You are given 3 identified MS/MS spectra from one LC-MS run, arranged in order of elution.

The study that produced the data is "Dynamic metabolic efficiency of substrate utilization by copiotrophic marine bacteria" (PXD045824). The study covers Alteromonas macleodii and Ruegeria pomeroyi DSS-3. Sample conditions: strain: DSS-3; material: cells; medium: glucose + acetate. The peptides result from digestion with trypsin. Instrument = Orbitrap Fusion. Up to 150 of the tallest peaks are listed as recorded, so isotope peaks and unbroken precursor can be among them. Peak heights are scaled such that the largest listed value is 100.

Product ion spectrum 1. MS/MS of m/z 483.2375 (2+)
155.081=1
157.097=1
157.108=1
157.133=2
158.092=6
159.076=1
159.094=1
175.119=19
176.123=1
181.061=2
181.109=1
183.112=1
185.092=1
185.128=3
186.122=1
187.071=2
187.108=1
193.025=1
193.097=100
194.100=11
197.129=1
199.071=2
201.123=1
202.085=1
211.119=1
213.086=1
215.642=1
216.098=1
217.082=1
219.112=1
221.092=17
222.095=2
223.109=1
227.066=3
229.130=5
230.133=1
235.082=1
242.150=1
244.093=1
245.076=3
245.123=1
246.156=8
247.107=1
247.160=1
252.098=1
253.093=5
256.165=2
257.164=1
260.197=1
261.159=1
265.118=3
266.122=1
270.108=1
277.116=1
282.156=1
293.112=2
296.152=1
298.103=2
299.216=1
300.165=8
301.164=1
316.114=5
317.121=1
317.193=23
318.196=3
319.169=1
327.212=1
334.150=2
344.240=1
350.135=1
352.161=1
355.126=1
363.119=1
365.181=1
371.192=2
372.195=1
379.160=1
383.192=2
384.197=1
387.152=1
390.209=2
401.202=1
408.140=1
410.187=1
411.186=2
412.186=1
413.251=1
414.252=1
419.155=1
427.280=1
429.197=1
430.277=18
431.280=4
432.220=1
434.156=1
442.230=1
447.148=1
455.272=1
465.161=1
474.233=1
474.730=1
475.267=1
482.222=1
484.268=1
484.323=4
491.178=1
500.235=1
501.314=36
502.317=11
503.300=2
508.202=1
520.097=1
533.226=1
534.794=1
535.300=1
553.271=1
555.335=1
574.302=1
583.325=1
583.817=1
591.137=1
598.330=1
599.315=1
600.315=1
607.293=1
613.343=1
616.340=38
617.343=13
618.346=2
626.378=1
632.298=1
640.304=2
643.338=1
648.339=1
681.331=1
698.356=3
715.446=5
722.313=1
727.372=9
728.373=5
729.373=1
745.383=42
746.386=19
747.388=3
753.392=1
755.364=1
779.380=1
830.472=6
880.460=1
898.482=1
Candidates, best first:
#1 GYEDALAAR (firm)
Matched intensity: 83%
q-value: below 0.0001
Residues the ladder does not order: G1-Y2
Assignments:
193.10	a2
745.38	y7
616.34	y6
501.31	y5
317.19	y3
746.39	y7 M+1
175.12	y1
430.28	y4
221.09	b2
617.34	y6 M+1
194.10	a2 M+1
502.32	y5 M+1
727.37	y7-H2O
246.16	y2
300.17	y3-NH3
158.09	y1-NH3
229.13	y2-NH3
728.37	y7-H2O M+1
316.11	int. EDA
431.28	y4 M+1
245.08	int. ED
318.20	y3 M+1
227.07	int. ED-H2O
185.13	int. AL
265.12	int. YE-CO
747.39	y7 M+2
298.10	int. EDA-H2O
222.10	b2 M+1
371.19	int. DALA
293.11	int. YE
157.13	int. AL-CO
256.17	int. ALA
187.07	int. DA
618.35	y6 M+2
599.32	y6-NH3
413.25	y4-NH3
408.14	int. YED
176.12	y1 M+1
429.20	int. EDAL
350.14	b3
217.08	int. ED-CO
159.08	int. DA-CO
598.33	y6-H2O
474.23	precursor-H2O 2+
157.11	y1-H2O
729.37	y7-H2O M+2
247.16	y2 M+1
465.16	b4
372.20	int. DALA M+1
474.73	precursor-H2O 2+ M+1
600.32	y6-NH3 M+1
230.13	y2-NH3 M+1
414.25	y4-NH3 M+1
266.12	int. YE-CO M+1
215.64	y4 2+
447.15	b4-H2O
159.09	y1-NH3 M+1

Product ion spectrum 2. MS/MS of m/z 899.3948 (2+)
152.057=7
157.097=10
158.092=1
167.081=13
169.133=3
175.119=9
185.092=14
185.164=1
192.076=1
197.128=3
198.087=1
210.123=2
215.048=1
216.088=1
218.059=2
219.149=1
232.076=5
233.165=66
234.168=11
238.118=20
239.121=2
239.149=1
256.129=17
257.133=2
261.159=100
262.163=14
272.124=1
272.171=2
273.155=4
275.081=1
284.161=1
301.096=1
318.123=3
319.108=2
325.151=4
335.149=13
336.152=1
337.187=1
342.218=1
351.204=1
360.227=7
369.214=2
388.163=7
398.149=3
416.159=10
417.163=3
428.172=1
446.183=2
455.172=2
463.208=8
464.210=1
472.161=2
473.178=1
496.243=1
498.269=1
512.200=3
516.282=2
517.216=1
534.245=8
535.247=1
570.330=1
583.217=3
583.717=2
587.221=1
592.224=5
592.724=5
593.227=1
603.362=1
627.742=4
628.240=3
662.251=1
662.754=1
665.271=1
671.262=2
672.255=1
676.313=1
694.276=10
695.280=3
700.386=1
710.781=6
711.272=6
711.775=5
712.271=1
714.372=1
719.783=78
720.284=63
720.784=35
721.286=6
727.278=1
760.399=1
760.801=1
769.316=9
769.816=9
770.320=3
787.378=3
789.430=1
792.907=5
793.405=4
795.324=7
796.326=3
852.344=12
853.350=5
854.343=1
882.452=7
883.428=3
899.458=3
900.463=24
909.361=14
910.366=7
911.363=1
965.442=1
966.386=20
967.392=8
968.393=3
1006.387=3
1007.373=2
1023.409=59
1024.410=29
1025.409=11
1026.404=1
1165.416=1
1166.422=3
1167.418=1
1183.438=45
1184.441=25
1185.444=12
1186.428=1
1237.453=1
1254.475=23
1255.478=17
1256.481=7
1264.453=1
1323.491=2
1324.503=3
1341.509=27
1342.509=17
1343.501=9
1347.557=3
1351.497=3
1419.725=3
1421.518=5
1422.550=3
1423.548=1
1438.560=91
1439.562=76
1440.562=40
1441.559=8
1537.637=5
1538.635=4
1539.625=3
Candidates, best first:
#1 LFVPSAC[+57.0215]GGGGTC[+57.0215]AQC[+57.0215]R (firm)
Matched intensity: 90%
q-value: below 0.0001
Residues the ladder does not order: L1-F2
Assignments:
261.16	b2
1438.56	y14
719.78	y14 2+
1439.56	y14 M+1
233.17	a2
720.28	y14 2+ M+1
1023.41	y10
1183.44	y11
1440.56	y14 M+2
720.78	y14 2+ M+2
1024.41	y10 M+1
1341.51	y13
1184.44	y11 M+1
1254.48	y12
238.12	int. PSA-H2O
966.39	y9
256.13	int. PSA
1255.48	y12 M+1
1342.51	y13 M+1
185.09	int. PS
262.16	b2 M+1
909.36	y8
167.08	int. PS-H2O
335.15	y2
1185.44	y11 M+2
852.34	y7
234.17	a2 M+1
1025.41	y10 M+2
416.16	int. PSAC[+57.0215]
157.10	int. PS-CO
694.28	y5
175.12	y1
769.82	y15 2+ M+1
1343.50	y13 M+2
769.32	y15 2+
534.25	y4
967.39	y9 M+1
463.21	y3
1441.56	y14 M+3
910.37	y8 M+1
795.32	y6
360.23	b3
1256.48	y12 M+2
711.27	y14-NH3 2+
721.29	y14 2+ M+3
710.78	y14-H2O 2+
592.22	y11 2+
853.35	y7 M+1
592.72	y11 2+ M+1
232.08	int. AC[+57.0215]
1537.64	y15
711.78	y14-NH3 2+ M+1
1538.64	y15 M+1
627.74	y12 2+
770.32	y15 2+ M+2
968.39	y9 M+2
695.28	y5 M+1
318.12	y2-NH3
1324.50	y13-H2O M+1
417.16	int. PSAC[+57.0215] M+1
197.13	int. VP
796.33	y6 M+1
169.13	int. VP-CO
1539.63	y15 M+2
583.22	y11-H2O 2+
1166.42	y11-NH3
1006.39	y10-NH3
628.24	y12 2+ M+1
446.18	y3-NH3
239.12	int. PSA-H2O M+1
319.11	int. SAC[+57.0215]
583.72	y11-H2O 2+ M+1
218.06	int. C[+57.0215]G
1323.49	y13-H2O
671.26	y13 2+
257.13	int. PSA M+1
464.21	y3 M+1
284.16	int. VPS
301.10	int. SAC[+57.0215]-H2O
275.08	int. C[+57.0215]GG
158.09	y1-NH3
336.15	y2 M+1
911.36	y8 M+2
342.22	b3-H2O
593.23	y11 2+ M+2
1167.42	y11-NH3 M+1
535.25	y4 M+1
1237.45	y12-NH3
662.25	y13-H2O 2+
712.27	y14-NH3 2+ M+2
517.22	y4-NH3
473.18	int. PSAC[+57.0215]G
1026.40	y10 M+3
662.75	y13-H2O 2+ M+1
760.80	y15-NH3 2+

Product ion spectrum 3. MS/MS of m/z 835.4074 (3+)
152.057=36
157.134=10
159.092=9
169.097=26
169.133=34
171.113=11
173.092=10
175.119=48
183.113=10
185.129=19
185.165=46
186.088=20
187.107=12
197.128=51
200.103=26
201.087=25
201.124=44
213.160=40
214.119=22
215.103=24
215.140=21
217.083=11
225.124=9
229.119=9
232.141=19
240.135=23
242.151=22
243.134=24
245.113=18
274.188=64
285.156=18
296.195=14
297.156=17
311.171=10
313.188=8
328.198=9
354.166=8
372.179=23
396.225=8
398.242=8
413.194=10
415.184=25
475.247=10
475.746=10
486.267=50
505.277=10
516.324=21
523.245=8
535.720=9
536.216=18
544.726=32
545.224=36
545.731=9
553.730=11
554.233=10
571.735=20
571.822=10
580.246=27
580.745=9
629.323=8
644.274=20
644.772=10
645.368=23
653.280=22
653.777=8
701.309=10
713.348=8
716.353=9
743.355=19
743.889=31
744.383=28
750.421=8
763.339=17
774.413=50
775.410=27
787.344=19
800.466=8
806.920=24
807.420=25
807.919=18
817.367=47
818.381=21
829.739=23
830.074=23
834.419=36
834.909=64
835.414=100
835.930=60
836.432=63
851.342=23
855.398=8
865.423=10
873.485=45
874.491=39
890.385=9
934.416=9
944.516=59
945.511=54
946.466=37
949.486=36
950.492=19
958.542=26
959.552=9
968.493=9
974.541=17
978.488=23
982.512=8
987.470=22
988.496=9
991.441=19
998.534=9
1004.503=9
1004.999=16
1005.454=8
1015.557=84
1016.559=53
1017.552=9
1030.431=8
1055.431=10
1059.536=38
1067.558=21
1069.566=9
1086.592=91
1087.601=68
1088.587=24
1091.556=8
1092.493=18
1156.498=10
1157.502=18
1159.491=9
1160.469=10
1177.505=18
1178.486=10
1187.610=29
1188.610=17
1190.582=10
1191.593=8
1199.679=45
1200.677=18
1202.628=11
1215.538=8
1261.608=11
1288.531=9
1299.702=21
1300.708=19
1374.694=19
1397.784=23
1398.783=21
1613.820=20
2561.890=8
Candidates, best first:
#1 QFHQDYADTAQLAAAVEENRVK (firm)
Matched intensity: 35%
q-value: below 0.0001
Residues the ladder does not order: Q1-H3, Q4-A7, N19-K22
Assignments:
835.41	precursor 3+
1086.59	y10
1015.56	y9
1087.60	y10 M+1
944.52	y8
945.51	y8 M+1
1016.56	y9 M+1
774.41	y6
1199.68	y11
873.49	y7
874.49	y7 M+1
545.22	b9-NH3 2+
544.73	b9-H2O 2+
580.25	b10-H2O 2+
775.41	y6 M+1
830.07	precursor-NH3 3+ M+1
829.74	precursor-NH3 3+
645.37	y5
242.15	int. AAV
653.28	b11 2+
214.12	int. AAA
516.32	y4
644.27	b11-H2O 2+
1200.68	y11 M+1
1177.51	b10
553.73	b9 2+
413.19	b3
644.77	b11-H2O 2+ M+1
701.31	b12-NH3 2+
554.23	b9 2+ M+1
1160.47	b10-NH3
1159.49	b10-H2O
580.75	b10-H2O 2+ M+1
998.53	y9-NH3
1288.53	b11-NH3
545.73	b9-NH3 2+ M+1
1069.57	y10-NH3
890.39	b7
750.42	y14 2+
653.78	b11 2+ M+1
523.25	b4-H2O
313.19	int. AQL